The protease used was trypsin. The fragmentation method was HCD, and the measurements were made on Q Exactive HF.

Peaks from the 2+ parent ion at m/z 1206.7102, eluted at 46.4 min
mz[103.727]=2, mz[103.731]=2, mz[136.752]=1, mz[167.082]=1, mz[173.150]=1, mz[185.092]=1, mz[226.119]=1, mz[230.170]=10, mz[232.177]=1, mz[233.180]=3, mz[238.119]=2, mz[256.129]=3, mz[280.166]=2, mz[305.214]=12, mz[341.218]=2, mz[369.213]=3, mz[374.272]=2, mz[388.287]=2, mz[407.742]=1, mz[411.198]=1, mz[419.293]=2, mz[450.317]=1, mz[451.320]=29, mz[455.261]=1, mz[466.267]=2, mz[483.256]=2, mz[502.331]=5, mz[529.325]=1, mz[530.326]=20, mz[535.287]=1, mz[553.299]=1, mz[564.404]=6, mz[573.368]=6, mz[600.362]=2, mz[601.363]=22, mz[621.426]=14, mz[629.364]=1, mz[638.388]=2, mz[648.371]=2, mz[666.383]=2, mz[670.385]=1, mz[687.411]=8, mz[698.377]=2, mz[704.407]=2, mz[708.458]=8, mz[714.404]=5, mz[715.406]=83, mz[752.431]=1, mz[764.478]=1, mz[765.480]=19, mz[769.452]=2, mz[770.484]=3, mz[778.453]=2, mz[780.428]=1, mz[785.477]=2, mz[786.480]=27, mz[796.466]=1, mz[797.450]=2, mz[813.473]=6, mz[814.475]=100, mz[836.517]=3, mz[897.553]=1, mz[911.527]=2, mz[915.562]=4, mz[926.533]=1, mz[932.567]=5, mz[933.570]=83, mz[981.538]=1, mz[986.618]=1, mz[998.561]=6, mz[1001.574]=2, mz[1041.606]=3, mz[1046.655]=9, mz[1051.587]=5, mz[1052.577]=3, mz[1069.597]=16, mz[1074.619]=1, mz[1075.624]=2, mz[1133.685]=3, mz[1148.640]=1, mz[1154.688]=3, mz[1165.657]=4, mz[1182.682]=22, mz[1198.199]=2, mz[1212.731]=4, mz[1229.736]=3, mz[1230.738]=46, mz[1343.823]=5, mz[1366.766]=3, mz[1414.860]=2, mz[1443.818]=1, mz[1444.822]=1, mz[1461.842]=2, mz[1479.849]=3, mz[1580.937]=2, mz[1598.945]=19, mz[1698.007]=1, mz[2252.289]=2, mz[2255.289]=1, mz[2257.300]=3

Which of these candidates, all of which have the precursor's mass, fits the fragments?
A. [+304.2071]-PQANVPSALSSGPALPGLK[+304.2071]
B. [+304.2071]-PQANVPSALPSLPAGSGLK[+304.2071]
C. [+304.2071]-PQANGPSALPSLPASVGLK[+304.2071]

Which one? B, [+304.2071]-PQANVPSALPSLPAGSGLK[+304.2071]. Ion matches (b and y): 16 for A, 24 for B and 7 for C.

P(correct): 99%
Peak annotations:
int(PS-H2O) 167.082
int(PS) 185.092
int(PAG) 226.119
int(PSA-H2O) 238.119
int(PSA) 256.129
tag ion 305.214
int(PSAL) 369.213
a1 374.272
y1 451.320
int(PSALP) 466.267
int(PAGSGL) 483.256
a2 502.331
b2 530.326
int(PSALPS) 553.299
y2 564.404
a3 573.368
b3 601.363
y3 621.426
a4 687.411
b4-NH3 698.377
y4 708.458
b4 715.406
y5 765.480
a5 786.480
b5-H2O 796.466
b5-NH3 797.450
b5 814.475
y6 836.517
b6 911.527
y7-H2O 915.562
y7 933.570
b7-NH3 981.538
b7 998.561
a8 1041.606
y8 1046.655
b8-H2O 1051.587
b8-NH3 1052.577
b8 1069.597
y9 1133.685
a9 1154.688
b9-NH3 1165.657
b9 1182.682
precursor-NH3++ 1198.199
y10-H2O 1212.731
y10 1230.738
y11 1343.823
b11 1366.766
y12 1414.860
b12-H2O 1461.842
b12 1479.849
y14-H2O 1580.937
y14 1598.945
y15 1698.007